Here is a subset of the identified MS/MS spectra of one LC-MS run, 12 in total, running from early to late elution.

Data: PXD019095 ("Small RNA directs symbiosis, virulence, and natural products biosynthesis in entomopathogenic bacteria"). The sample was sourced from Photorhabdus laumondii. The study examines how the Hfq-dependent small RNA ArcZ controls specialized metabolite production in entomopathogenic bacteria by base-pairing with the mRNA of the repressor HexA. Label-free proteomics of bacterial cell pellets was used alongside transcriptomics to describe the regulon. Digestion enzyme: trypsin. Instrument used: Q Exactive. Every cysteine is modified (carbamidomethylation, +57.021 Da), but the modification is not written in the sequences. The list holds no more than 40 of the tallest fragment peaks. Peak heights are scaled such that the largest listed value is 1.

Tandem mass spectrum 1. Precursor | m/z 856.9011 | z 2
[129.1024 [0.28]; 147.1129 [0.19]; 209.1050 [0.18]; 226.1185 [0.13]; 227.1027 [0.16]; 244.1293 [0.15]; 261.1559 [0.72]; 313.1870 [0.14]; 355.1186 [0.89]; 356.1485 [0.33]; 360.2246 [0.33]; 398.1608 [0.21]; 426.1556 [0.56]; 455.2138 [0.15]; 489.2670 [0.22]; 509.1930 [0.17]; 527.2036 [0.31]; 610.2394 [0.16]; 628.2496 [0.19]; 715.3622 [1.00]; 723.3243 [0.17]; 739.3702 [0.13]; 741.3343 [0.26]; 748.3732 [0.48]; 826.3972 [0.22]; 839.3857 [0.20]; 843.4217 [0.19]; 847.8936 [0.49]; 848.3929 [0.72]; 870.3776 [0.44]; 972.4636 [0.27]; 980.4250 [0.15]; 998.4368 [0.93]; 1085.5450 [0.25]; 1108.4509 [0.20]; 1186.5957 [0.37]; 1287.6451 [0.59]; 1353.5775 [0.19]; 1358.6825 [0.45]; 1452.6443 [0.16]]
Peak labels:
| m/z | ion |
|---|---|
| 129.1024 | y1-H2O+ |
| 147.1129 | y1+ |
| 209.1050 | int HA |
| 226.1185 | int QP |
| 227.1027 | int PE |
| 244.1293 | y2-NH3+ |
| 261.1559 | y2+ |
| 355.1186 | b3+ |
| 356.1485 | int PEE |
| 360.2246 | y3+ |
| 398.1608 | a4+ |
| 426.1556 | b4+ |
| 455.2138 | int PEEV |
| 489.2670 | y4+ |
| 509.1930 | b5-H2O+ |
| 527.2036 | b5+ |
| 610.2394 | b6-H2O+ |
| 628.2496 | b6+ |
| 715.3622 | y6+ |
| 723.3243 | b7-H2O+ |
| 739.3702 | y13-H2O++ |
| 741.3343 | b7+ |
| 748.3732 | y13++ |
| 826.3972 | y7-NH3+ |
| 843.4217 | y7+ |
| 847.8936 | parent-H2O++ |
| 848.3929 | parent-NH3++ |
| 870.3776 | b8+ |
| 972.4636 | y8+ |
| 980.4250 | b9-H2O+ |
| 998.4368 | b9+ |
| 1085.5450 | y9+ |
| 1186.5957 | y10+ |
| 1287.6451 | y11+ |
| 1353.5775 | b12+ |
| 1358.6825 | y12+ |
| 1452.6443 | b13+ |
ID: CGHATTLEQPEEVNK (prob. 99%)
Elemental formula: C70H113N21O27S
Theoretical neutral mass: 1711.7835 Da
Protein match: Alpha/beta fold hydrolase (GPY51_00740, A0A6L9JI64)
Observed mass: 1711.788 Da

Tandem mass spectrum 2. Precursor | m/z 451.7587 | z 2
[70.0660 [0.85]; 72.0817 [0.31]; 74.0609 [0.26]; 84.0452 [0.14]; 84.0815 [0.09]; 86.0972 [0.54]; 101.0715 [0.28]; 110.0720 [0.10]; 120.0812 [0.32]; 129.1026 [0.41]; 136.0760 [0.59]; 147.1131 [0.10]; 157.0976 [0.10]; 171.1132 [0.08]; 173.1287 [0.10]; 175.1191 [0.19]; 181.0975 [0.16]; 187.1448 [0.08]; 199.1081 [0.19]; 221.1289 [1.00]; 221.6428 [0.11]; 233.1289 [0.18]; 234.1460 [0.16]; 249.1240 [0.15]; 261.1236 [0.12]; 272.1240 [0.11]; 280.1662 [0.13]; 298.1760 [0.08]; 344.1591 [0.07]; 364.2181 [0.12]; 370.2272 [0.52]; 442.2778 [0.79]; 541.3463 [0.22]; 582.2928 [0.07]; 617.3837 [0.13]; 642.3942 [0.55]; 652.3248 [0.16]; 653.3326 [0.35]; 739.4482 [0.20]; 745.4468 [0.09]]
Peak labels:
| m/z | ion |
|---|---|
| 70.0660 | imm P |
| 72.0817 | imm V |
| 74.0609 | imm T |
| 136.0760 | imm Y |
| 171.1132 | int AV |
| 175.1191 | y1+ |
| 181.0975 | int PT-H2O |
| 199.1081 | int PT |
| 221.6428 | y4++ |
| 233.1289 | a2+ |
| 261.1236 | b2+ |
| 280.1662 | int PTV-H2O |
| 298.1760 | int PTV |
| 344.1591 | b3-H2O+ |
| 370.2272 | y7++ |
| 442.2778 | y4+ |
| 541.3463 | y5+ |
| 642.3942 | y6+ |
| 739.4482 | y7+ |
ID: YPTVPAVR (prob. 99%)
Elemental formula: C42H67N11O11
Theoretical neutral mass: 901.5022 Da
Protein match: GNAT family N-acetyltransferase (GPY51_05530, A0A6L9JNP7)
Observed mass: 901.503 Da

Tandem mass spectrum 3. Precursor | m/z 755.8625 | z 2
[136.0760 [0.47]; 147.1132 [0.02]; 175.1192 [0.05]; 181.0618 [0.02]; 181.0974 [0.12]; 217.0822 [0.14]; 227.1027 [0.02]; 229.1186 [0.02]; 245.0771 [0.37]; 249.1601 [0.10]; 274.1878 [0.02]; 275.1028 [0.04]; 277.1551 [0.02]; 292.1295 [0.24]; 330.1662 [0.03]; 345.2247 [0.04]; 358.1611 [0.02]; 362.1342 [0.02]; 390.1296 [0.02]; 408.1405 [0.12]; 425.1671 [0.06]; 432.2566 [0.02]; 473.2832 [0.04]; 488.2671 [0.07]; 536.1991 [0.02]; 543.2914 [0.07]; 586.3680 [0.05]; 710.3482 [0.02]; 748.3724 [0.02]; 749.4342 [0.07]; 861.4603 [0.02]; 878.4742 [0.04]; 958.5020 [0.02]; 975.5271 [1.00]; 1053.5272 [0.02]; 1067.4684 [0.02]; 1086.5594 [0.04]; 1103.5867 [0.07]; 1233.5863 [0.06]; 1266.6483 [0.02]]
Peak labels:
| m/z | ion |
|---|---|
| 136.0760 | imm Y |
| 175.1192 | y1+ |
| 217.0822 | a2+ |
| 227.1027 | int PE |
| 245.0771 | b2+ |
| 249.1601 | int YL-CO |
| 274.1878 | y2+ |
| 277.1551 | int YL |
| 292.1295 | int YQ |
| 345.2247 | y3+ |
| 390.1296 | b3-H2O+ |
| 408.1405 | b3+ |
| 473.2832 | y4+ |
| 488.2671 | y8++ |
| 536.1991 | b4+ |
| 543.2914 | y9-H2O++ |
| 586.3680 | y5+ |
| 749.4342 | y6+ |
| 878.4742 | y7+ |
| 958.5020 | y8-NH3+ |
| 975.5271 | y8+ |
| 1086.5594 | y9-NH3+ |
| 1103.5867 | y9+ |
| 1266.6483 | y10+ |
ID: DEYQPEYLQAVR (prob. 99%)
Elemental formula: C67H99N17O23
Theoretical neutral mass: 1509.7100 Da
Protein match: Glutamate dehydrogenase (GPY51_12675, A0A6L9JT33)
Observed mass: 1509.710 Da

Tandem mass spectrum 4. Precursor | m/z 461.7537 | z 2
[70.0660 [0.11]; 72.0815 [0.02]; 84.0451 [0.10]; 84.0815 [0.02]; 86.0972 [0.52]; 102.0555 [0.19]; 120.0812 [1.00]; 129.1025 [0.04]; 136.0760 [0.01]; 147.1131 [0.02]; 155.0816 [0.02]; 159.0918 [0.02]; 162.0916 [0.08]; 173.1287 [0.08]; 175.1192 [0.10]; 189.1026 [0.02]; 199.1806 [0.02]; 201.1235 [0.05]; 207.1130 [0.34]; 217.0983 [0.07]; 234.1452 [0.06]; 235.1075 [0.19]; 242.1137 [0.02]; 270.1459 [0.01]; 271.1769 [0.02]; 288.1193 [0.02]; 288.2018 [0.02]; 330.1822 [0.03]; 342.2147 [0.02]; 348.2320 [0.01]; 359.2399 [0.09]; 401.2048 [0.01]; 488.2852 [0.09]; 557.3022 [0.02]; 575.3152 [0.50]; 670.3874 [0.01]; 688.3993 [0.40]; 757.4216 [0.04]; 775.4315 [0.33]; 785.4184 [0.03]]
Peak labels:
| m/z | ion |
|---|---|
| 84.0451 | imm E-H2O |
| 86.0972 | imm L/I |
| 102.0555 | imm E |
| 120.0812 | imm F |
| 173.1287 | int SL-CO |
| 175.1192 | y1+ |
| 201.1235 | int SL |
| 207.1130 | a2+ |
| 217.0983 | b2-H2O+ |
| 235.1075 | b2+ |
| 271.1769 | y2-NH3+ |
| 288.1193 | int SEA |
| 288.2018 | y2+ |
| 330.1822 | b3-H2O+ |
| 342.2147 | y3-NH3+ |
| 359.2399 | y3+ |
| 401.2048 | int LSEA |
| 488.2852 | y4+ |
| 557.3022 | y5-H2O+ |
| 575.3152 | y5+ |
| 670.3874 | y6-H2O+ |
| 688.3993 | y6+ |
| 757.4216 | y7-H2O+ |
| 775.4315 | y7+ |
ID: FSLSEAIR (prob. 99%)
Elemental formula: C41H67N11O13
Theoretical neutral mass: 921.4920 Da
Protein match: NADPH:quinone reductase (GPY51_22880, A0A6L9JQG5)
Observed mass: 921.493 Da

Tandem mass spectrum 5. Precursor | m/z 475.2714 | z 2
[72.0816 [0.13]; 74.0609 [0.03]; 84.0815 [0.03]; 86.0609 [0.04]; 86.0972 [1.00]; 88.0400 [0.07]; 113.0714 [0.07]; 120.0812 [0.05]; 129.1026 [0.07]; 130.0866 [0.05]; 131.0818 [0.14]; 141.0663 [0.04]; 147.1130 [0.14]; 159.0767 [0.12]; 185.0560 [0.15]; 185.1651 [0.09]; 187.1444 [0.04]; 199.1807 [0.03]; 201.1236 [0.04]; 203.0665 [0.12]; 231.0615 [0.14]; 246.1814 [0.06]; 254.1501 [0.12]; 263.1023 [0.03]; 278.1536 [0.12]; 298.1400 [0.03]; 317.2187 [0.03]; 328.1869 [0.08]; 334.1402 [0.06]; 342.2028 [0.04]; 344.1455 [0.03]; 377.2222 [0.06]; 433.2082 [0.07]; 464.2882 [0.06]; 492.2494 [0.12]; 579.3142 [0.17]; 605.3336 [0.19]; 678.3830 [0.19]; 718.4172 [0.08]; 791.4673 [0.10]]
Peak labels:
| m/z | ion |
|---|---|
| 72.0816 | imm V |
| 74.0609 | imm T |
| 84.0815 | imm K-NH3 |
| 86.0972 | imm L/I |
| 88.0400 | imm D |
| 120.0812 | imm F |
| 129.1026 | y1-H2O+ |
| 130.0866 | y1-NH3+ |
| 131.0818 | a2+ |
| 141.0663 | b2-H2O+ |
| 147.1130 | y1+ |
| 159.0767 | b2+ |
| 246.1814 | y2+ |
| 254.1501 | b3-H2O+ |
| 263.1023 | int DF |
| 317.2187 | y3+ |
| 328.1869 | int LVD |
| 334.1402 | int DFA |
| 433.2082 | int VDFA |
| 464.2882 | y4+ |
| 579.3142 | y5+ |
| 678.3830 | y6+ |
| 791.4673 | y7+ |
ID: GTLVDFAVK (prob. 99%)
Elemental formula: C44H72N10O13
Theoretical neutral mass: 948.5280 Da
Protein match: Long-chain-fatty-acid--CoA ligase (fadD, A0A6L9JQ03)
Observed mass: 948.528 Da
Looks chimeric with: DDIIDVMK/2 at m/z 474.74, with b2+ 231.0615, y2+ 278.1536, b3+ 344.1455, y3+ 377.2222, y4+ 492.2494, y5+ 605.3336, y6+ 718.4172

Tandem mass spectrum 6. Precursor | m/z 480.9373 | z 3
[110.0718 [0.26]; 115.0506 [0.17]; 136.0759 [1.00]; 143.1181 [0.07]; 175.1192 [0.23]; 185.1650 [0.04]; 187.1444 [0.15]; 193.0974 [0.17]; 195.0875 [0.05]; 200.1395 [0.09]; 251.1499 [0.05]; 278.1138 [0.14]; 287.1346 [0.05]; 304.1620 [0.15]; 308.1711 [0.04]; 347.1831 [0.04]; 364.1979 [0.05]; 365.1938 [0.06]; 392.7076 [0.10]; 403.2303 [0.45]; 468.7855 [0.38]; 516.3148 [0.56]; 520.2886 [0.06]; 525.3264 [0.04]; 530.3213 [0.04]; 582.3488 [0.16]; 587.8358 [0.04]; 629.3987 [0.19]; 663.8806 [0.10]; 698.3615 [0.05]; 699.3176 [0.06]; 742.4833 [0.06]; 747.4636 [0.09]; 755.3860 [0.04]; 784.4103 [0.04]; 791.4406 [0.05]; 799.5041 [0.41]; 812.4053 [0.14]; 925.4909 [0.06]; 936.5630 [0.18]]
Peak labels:
| m/z | ion |
|---|---|
| 110.0718 | imm H |
| 115.0506 | b2+ |
| 136.0759 | imm Y |
| 175.1192 | y1+ |
| 195.0875 | int HG |
| 251.1499 | int IH |
| 278.1138 | b3+ |
| 287.1346 | y2-NH3+ |
| 304.1620 | y2+ |
| 308.1711 | int IHG |
| 365.1938 | int NIH |
| 403.2303 | y3+ |
| 468.7855 | y8++ |
| 516.3148 | y4+ |
| 525.3264 | y9++ |
| 582.3488 | y10++ |
| 629.3987 | y5+ |
| 663.8806 | y11++ |
| 699.3176 | b7+ |
| 742.4833 | y6+ |
| 784.4103 | a8+ |
| 799.5041 | y7+ |
| 812.4053 | b8+ |
| 925.4909 | b9+ |
| 936.5630 | y8+ |
ID: GGYNIHGLILVER (prob. 99%)
Elemental formula: C65H105N19O18
Theoretical neutral mass: 1439.7885 Da
Protein match: GTPase Era (era, A0A6L9JNT1)
Observed mass: 1439.790 Da

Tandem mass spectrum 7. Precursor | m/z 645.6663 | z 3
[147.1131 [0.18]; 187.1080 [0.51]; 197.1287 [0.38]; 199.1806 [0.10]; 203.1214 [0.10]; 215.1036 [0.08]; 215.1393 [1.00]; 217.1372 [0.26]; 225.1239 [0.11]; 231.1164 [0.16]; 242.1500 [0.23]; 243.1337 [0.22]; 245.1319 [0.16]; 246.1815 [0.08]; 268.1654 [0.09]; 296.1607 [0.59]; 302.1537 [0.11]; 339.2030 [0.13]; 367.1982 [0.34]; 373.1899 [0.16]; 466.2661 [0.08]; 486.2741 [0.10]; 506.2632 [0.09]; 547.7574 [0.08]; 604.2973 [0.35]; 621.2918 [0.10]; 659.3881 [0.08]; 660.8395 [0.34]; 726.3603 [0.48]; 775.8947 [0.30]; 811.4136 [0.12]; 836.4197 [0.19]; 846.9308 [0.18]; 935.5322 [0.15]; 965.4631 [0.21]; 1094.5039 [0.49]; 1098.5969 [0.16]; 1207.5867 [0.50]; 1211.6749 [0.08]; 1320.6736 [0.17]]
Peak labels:
| m/z | ion |
|---|---|
| 147.1131 | y1+ |
| 203.1214 | int VM-CO |
| 215.1393 | a2+ |
| 217.1372 | int MI-CO |
| 225.1239 | b2-H2O+ |
| 231.1164 | int VM |
| 242.1500 | int AAV |
| 243.1337 | b2+ |
| 245.1319 | int MI |
| 246.1815 | y2+ |
| 296.1607 | b3-H2O+ |
| 302.1537 | int AVM |
| 367.1982 | b4-H2O+ |
| 373.1899 | int AAVM |
| 466.2661 | b5-H2O+ |
| 506.2632 | y4+ |
| 547.7574 | y9++ |
| 604.2973 | y10++ |
| 621.2918 | y5+ |
| 660.8395 | y11++ |
| 726.3603 | y12++ |
| 775.8947 | y13++ |
| 811.4136 | y14++ |
| 836.4197 | y7+ |
| 846.9308 | y15++ |
| 965.4631 | y8+ |
| 1094.5039 | y9+ |
| 1207.5867 | y10+ |
| 1320.6736 | y11+ |
ID: EIAAVMIIEESKDEMVK (prob. 99%)
Elemental formula: C83H143N19O29S2
Theoretical neutral mass: 1933.9741 Da
Protein match: Ribonuclease E (rne, A0A6L9JLK5)
Observed mass: 1933.977 Da

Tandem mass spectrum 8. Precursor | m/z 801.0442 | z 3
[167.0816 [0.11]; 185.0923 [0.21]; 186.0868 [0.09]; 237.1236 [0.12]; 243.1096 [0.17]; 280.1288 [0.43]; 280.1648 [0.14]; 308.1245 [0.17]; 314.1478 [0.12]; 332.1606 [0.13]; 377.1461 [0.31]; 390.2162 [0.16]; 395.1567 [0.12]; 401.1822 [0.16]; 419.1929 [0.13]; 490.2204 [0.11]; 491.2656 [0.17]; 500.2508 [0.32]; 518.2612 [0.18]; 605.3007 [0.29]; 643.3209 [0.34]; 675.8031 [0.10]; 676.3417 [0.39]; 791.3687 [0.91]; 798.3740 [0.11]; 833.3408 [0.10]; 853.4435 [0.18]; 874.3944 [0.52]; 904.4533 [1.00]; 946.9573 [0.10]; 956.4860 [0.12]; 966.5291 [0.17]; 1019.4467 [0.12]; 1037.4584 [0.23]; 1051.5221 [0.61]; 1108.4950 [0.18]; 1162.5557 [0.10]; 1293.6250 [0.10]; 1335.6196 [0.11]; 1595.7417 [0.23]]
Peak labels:
| m/z | ion |
|---|---|
| 167.0816 | b2-H2O+ |
| 185.0923 | b2+ |
| 186.0868 | int AN |
| 243.1096 | int NQ |
| 314.1478 | b3-H2O+ |
| 332.1606 | b3+ |
| 390.2162 | y3+ |
| 401.1822 | b4-H2O+ |
| 419.1929 | b4+ |
| 491.2656 | y4+ |
| 500.2508 | b5-H2O+ |
| 518.2612 | b5+ |
| 676.3417 | y6+ |
| 791.3687 | y7+ |
| 874.3944 | b9+ |
| 904.4533 | y8+ |
| 1019.4467 | b10-H2O+ |
| 1037.4584 | b10+ |
| 1051.5221 | y9+ |
| 1108.4950 | b11+ |
| 1162.5557 | y10-NH3+ |
| 1293.6250 | y11+ |
ID: SPFSVSGPDYANQFLDANTGWK (prob. 99%)
Elemental formula: C109H153N27O35
Theoretical neutral mass: 2400.1022 Da
Protein match: Virulence plasmid A protein (GPY51_13260, A0A6L9JSS2)
Observed mass: 2400.111 Da

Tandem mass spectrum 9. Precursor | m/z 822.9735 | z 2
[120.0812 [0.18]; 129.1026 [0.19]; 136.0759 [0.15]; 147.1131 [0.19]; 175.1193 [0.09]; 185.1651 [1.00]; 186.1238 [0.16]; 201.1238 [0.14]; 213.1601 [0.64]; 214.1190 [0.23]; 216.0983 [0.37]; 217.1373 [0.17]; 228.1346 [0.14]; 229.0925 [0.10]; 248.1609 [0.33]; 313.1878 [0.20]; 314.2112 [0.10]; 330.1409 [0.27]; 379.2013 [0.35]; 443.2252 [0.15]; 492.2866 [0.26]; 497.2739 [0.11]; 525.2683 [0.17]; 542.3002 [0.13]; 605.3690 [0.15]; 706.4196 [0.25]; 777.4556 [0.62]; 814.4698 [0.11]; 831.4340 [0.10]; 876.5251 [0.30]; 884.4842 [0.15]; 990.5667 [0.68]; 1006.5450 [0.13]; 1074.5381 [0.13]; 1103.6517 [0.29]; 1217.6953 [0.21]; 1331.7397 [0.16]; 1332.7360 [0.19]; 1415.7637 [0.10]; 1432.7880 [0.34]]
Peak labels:
| m/z | ion |
|---|---|
| 129.1026 | y1-H2O+ |
| 147.1131 | y1+ |
| 185.1651 | a2+ |
| 186.1238 | int NV-CO |
| 201.1238 | int VT |
| 213.1601 | b2+ |
| 214.1190 | int NV |
| 216.0983 | int TN |
| 228.1346 | int NL |
| 229.0925 | int NN |
| 248.1609 | y2+ |
| 314.2112 | b3+ |
| 330.1409 | int TNN |
| 379.2013 | y3+ |
| 443.2252 | int TNNL |
| 492.2866 | y4+ |
| 525.2683 | b5-NH3+ |
| 542.3002 | b5+ |
| 605.3690 | y5+ |
| 706.4196 | y6+ |
| 777.4556 | y7+ |
| 876.5251 | y8+ |
| 990.5667 | y9+ |
| 1103.6517 | y10+ |
| 1217.6953 | y11+ |
| 1331.7397 | y12+ |
| 1332.7360 | y12+ isotope |
| 1415.7637 | y13-NH3+ |
| 1432.7880 | y13+ |
ID: IVTNNLNVATLLMTK (prob. 99%)
Elemental formula: C72H129N19O22S
Theoretical neutral mass: 1643.9280 Da
Protein match: DeoR/GlpR family transcriptional regulator (GPY51_18660, A0A6L9JRP6)
Observed mass: 1643.932 Da

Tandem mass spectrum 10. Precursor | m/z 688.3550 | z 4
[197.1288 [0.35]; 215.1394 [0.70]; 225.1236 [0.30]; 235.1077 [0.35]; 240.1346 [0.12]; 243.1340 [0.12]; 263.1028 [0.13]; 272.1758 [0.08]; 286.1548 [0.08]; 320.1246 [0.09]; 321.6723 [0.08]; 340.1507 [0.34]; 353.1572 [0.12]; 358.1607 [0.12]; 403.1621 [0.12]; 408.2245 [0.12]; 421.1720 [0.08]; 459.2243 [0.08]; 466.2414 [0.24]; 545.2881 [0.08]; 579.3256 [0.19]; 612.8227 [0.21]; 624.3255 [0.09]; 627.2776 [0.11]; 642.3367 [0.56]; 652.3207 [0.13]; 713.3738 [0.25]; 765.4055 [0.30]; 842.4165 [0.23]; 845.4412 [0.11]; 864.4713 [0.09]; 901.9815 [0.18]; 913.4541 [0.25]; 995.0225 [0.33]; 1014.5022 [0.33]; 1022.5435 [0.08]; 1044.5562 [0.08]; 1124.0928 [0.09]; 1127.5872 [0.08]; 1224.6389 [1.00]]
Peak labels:
| m/z | ion |
|---|---|
| 215.1394 | a2+ |
| 225.1236 | b2-H2O+ |
| 235.1077 | int DF-CO |
| 243.1340 | b2+ |
| 263.1028 | int DF |
| 286.1548 | int VW |
| 320.1246 | int DFG |
| 321.6723 | y6++ |
| 340.1507 | b3-H2O+ |
| 353.1572 | int NTH |
| 358.1607 | b3+ |
| 408.2245 | y4+ |
| 421.1720 | int DFGT |
| 466.2414 | int INTH |
| 545.2881 | y5+ |
| 612.8227 | y12++ |
| 642.3367 | y6+ |
| 713.3738 | y7+ |
| 842.4165 | y8+ |
| 845.4412 | y16++ |
| 901.9815 | y17++ |
| 913.4541 | y9+ |
| 995.0225 | y18++ |
| 1014.5022 | y10+ |
| 1044.5562 | y19++ |
| 1127.5872 | y11+ |
| 1224.6389 | y12+ |
ID: ELDFGTVWINTHIPLTAEAPHGGFK (prob. 99%)
Elemental formula: C128H188N32O36
Theoretical neutral mass: 2749.3864 Da
Protein match: Salicylaldehyde dehydrogenase (GPY51_03970, A0A6L9JIT4)
Observed mass: 2749.391 Da

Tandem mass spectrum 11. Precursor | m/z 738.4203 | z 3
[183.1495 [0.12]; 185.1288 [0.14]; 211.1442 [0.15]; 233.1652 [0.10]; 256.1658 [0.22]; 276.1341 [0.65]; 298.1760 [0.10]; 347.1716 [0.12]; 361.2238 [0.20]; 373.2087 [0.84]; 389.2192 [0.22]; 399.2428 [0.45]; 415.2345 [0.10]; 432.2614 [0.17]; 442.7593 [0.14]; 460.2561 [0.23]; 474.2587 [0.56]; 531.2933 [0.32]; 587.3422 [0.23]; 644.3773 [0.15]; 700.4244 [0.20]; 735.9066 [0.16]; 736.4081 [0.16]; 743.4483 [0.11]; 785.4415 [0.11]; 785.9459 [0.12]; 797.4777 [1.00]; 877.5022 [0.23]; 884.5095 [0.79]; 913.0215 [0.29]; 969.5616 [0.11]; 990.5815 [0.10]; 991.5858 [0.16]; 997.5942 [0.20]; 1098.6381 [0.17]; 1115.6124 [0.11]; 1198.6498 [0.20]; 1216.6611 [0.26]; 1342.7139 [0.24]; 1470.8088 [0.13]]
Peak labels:
| m/z | ion |
|---|---|
| 183.1495 | int PL-CO |
| 185.1288 | int LA |
| 211.1442 | int PL |
| 256.1658 | int LAA |
| 276.1341 | b3+ |
| 298.1760 | int ISP |
| 361.2238 | a4+ |
| 373.2087 | y3+ |
| 389.2192 | b4+ |
| 399.2428 | y7++ |
| 432.2614 | a5+ |
| 442.7593 | y8++ |
| 460.2561 | b5+ |
| 474.2587 | y4+ |
| 531.2933 | b6+ |
| 587.3422 | y5+ |
| 644.3773 | b7+ |
| 700.4244 | y6+ |
| 735.9066 | y13++ |
| 736.4081 | y13++ isotope |
| 743.4483 | b8+ |
| 785.4415 | y14++ |
| 785.9459 | y14++ isotope |
| 797.4777 | y7+ |
| 877.5022 | y16++ |
| 884.5095 | y8+ |
| 913.0215 | y17++ |
| 969.5616 | b19++ |
| 997.5942 | y9+ |
| 1098.6381 | y10+ |
| 1115.6124 | b11+ |
| 1198.6498 | b12-H2O+ |
| 1216.6611 | b12+ |
| 1342.7139 | y12+ |
| 1470.8088 | y13+ |
ID: AGFLAAIVKDETISPLITPEK (prob. 99%)
Elemental formula: C102H169N23O31
Theoretical neutral mass: 2212.2355 Da
Protein match: Aconitate hydratase B (acnB, A0A6L9JHQ3)
Observed mass: 2212.239 Da

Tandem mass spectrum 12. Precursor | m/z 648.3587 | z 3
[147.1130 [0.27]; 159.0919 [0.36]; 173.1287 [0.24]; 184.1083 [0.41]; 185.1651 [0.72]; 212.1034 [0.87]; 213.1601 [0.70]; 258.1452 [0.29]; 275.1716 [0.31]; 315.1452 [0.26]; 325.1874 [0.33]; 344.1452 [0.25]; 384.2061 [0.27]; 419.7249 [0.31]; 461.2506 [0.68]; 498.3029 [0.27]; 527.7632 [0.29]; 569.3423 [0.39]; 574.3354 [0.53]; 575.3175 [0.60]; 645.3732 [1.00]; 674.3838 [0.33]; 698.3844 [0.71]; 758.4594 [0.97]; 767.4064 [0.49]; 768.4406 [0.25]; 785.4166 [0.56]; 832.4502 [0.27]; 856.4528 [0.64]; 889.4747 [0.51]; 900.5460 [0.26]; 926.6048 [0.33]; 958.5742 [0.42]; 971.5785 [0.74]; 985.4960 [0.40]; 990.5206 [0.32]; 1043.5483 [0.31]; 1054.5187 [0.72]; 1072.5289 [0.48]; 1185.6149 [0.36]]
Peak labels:
| m/z | ion |
|---|---|
| 147.1130 | y1+ |
| 159.0919 | imm W |
| 184.1083 | b3-H2O++ |
| 258.1452 | y2-NH3+ |
| 275.1716 | y2+ |
| 315.1452 | int WQ |
| 384.2061 | b7-H2O++ |
| 419.7249 | b8-H2O++ |
| 461.2506 | y3+ |
| 498.3029 | b4+ |
| 527.7632 | b10-H2O++ |
| 569.3423 | b5+ |
| 574.3354 | y4+ |
| 645.3732 | y5+ |
| 698.3844 | b6+ |
| 758.4594 | y6+ |
| 767.4064 | b7-H2O+ |
| 785.4166 | b7+ |
| 856.4528 | b8+ |
| 958.5742 | y8+ |
| 985.4960 | b9+ |
| 1054.5187 | b10-H2O+ |
| 1072.5289 | b10+ |
| 1185.6149 | b11+ |
ID: RLDIAESAESLLALWQK (prob. 99%)
Elemental formula: C87H143N23O27
Theoretical neutral mass: 1942.0524 Da
Protein match: UDP-N-acetylenolpyruvoylglucosamine reductase (murB, Q7MYE5)
Observed mass: 1942.054 Da